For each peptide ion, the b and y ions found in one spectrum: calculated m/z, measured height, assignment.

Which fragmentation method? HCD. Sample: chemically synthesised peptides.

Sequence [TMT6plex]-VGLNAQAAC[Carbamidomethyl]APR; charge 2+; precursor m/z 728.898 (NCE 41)
(613.387,100%) = b4
(386.260,68%) = b2
(1128.558,65%) = y11
(329.239,58%) = b1
(812.483,53%) = b6
(272.172,51%) = y2
(684.424,51%) = b5
(499.344,44%) = b3
(175.119,36%) = y1
(883.520,36%) = b7
(343.209,30%) = y3
(954.557,27%) = b8
(958.452,27%) = y9
(844.409,25%) = y8
(645.314,19%) = y6
(574.277,17%) = y5
(773.372,15%) = y7
(503.239,14%) = y4
(1071.536,10%) = y10
(1114.588,10%) = b9
(1185.625,3%) = b10

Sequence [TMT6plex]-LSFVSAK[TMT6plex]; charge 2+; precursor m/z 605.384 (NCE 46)
(376.276,100%) = y1
(430.286,84%) = b2
(343.254,63%) = b1
(577.355,58%) = b3
(534.345,55%) = y3
(447.313,28%) = y2
(676.423,25%) = b4
(633.413,20%) = y4
(763.455,19%) = b5
(867.514,12%) = y6
(780.482,6%) = y5

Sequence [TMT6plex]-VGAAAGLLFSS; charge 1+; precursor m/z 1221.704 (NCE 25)
(882.561,100%) = b8
(769.477,79%) = b7
(1029.629,63%) = b9
(599.371,47%) = b5
(528.334,37%) = b4
(1116.661,36%) = b10
(656.393,30%) = b6
(457.297,20%) = b3
(329.239,17%) = b1
(386.260,6%) = b2
(893.473,5%) = y10
(694.377,1%) = y7
(765.414,1%) = y8

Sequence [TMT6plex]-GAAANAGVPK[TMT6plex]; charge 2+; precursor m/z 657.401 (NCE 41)
(473.328,100%) = y2
(742.405,44%) = b7
(376.276,30%) = y1
(841.473,30%) = b8
(429.266,21%) = b3
(358.229,20%) = b2
(614.346,19%) = b5
(685.383,18%) = b6
(287.192,15%) = b1
(500.303,15%) = b4
(814.498,10%) = y6
(629.418,7%) = y4
(700.456,5%) = y5

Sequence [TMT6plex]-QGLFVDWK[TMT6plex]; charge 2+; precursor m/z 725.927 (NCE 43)
(562.355,100%) = y2
(415.250,81%) = b2
(528.334,76%) = b3
(358.229,68%) = b1
(376.276,56%) = y1
(675.403,55%) = b4
(889.498,49%) = b6
(677.382,27%) = y3
(774.471,12%) = b5
(776.450,11%) = y4
(1093.624,11%) = y7
(923.519,7%) = y5
(1036.603,2%) = y6

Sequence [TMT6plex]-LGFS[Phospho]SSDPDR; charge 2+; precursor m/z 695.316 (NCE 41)
(387.199,100%) = y3
(175.119,93%) = y1
(343.254,18%) = b1
(400.276,17%) = b2
(290.146,4%) = y2
(547.344,4%) = b3

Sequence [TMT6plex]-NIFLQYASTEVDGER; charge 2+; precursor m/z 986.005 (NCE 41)
(361.183,100%) = y3
(344.213,76%) = b1
(604.366,50%) = b3
(457.297,46%) = b2
(175.119,40%) = y1
(845.508,29%) = b5
(717.450,21%) = b4
(575.278,9%) = y5
(1126.501,9%) = y10
(963.438,8%) = y9
(1367.644,8%) = y12
(1514.712,8%) = y13
(1008.572,6%) = b6
(1079.609,5%) = b7
(1254.560,5%) = y11
(892.401,3%) = y8
(476.210,2%) = y4
(704.321,2%) = y6
(1627.796,2%) = y14

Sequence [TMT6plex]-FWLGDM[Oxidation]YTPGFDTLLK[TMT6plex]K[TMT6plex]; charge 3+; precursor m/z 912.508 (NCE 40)
(848.450,100%) = b5
(738.963,71%) = y9^2+
(377.239,69%) = b1
(563.318,66%) = b2
(530.878,43%) = y5^2+
(376.276,41%) = y1
(676.402,39%) = b3
(1476.919,30%) = y9
(733.534,26%) = y2
(846.618,24%) = y3
(1060.749,20%) = y5
(995.486,15%) = b6
(733.423,13%) = b4
(1175.776,13%) = y6
(1322.845,12%) = y7
(959.702,11%) = y4
(480.355,10%) = y4^2+
(1379.866,9%) = y8
(789.487,8%) = y10^2+
(423.812,7%) = y3^2+
(690.437,6%) = y8^2+
(588.392,5%) = y6^2+
(661.926,5%) = y7^2+
(367.270,3%) = y2^2+
(871.019,3%) = y11^2+
(1577.967,2%) = y10

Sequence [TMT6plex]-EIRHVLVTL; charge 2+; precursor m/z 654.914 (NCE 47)
(359.213,100%) = b1
(432.766,95%) = b5^2+
(489.308,86%) = b6^2+
(383.232,80%) = b4^2+
(472.297,50%) = b2
(628.398,50%) = b3
(419.269,48%) = y7^2+
(233.150,34%) = y2
(475.811,32%) = y8^2+
(132.102,18%) = y1
(837.531,18%) = y7
(950.615,18%) = y8
(765.457,16%) = b4
(864.525,11%) = b5
(681.429,7%) = y6
(977.609,7%) = b6
(445.302,5%) = y4
(538.843,5%) = b7^2+

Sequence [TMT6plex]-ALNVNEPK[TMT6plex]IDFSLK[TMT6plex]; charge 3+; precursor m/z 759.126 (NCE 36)
(703.445,100%) = y8^2+
(776.959,76%) = b10^2+
(723.460,65%) = y4
(870.488,53%) = b6
(301.207,35%) = b1
(376.276,35%) = y1
(528.334,29%) = b3
(662.903,29%) = b8^2+
(838.487,29%) = y5
(414.291,24%) = b2
(576.392,18%) = y3
(627.403,18%) = b4
(719.445,18%) = b9^2+
(741.446,18%) = b5
(824.987,18%) = y10^2+
(931.543,18%) = y12^2+
(951.571,18%) = y6
(988.085,18%) = y13^2+
(489.360,12%) = y2
(874.522,12%) = y11^2+
(894.009,12%) = b12^2+
(950.551,12%) = b13^2+
(1405.882,12%) = y8
(767.966,6%) = y9^2+
(850.493,6%) = b11^2+

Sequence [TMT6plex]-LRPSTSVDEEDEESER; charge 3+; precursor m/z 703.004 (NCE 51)
(175.119,100%) = y1
(543.311,59%) = b8^2+
(343.254,35%) = b1
(649.279,32%) = y5
(391.194,31%) = y3
(520.236,21%) = y4
(436.264,12%) = b6^2+
(1085.615,12%) = b8
(729.867,10%) = b11^2+
(499.355,9%) = b2
(607.833,9%) = b9^2+
(764.306,9%) = y6
(1022.391,9%) = y8
(250.181,8%) = b2^2+
(304.162,8%) = y2
(342.224,7%) = b4^2+
(871.520,6%) = b6
(893.348,6%) = y7
(485.798,5%) = b7^2+
(672.354,3%) = b10^2+
(784.488,3%) = b5
(1137.418,3%) = y9
(392.748,2%) = b5^2+
(970.588,2%) = b7
(1214.658,2%) = b9

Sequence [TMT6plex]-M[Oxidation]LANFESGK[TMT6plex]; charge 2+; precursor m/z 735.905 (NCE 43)
(520.329,100%) = y3
(433.297,78%) = y2
(376.276,57%) = y1
(377.206,52%) = b1
(649.372,38%) = y4
(796.440,26%) = y5
(981.520,21%) = y7
(910.483,20%) = y6
(1094.604,11%) = y8
(490.290,10%) = b2
(561.327,5%) = b3
(675.370,4%) = b4
(822.438,2%) = b5

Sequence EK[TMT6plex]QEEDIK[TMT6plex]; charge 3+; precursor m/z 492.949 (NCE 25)
(376.276,100%) = y1
(604.387,56%) = y3
(489.360,35%) = y2
(733.429,32%) = y4
(487.308,28%) = b2
(615.366,18%) = b3
(744.409,18%) = b4
(372.708,15%) = b4^2+
(308.187,12%) = b3^2+
(437.229,9%) = b5^2+
(494.743,9%) = b6^2+
(862.472,9%) = y5
(988.478,6%) = b6
(245.184,5%) = y2^2+
(495.769,4%) = y6^2+
(551.285,4%) = b7^2+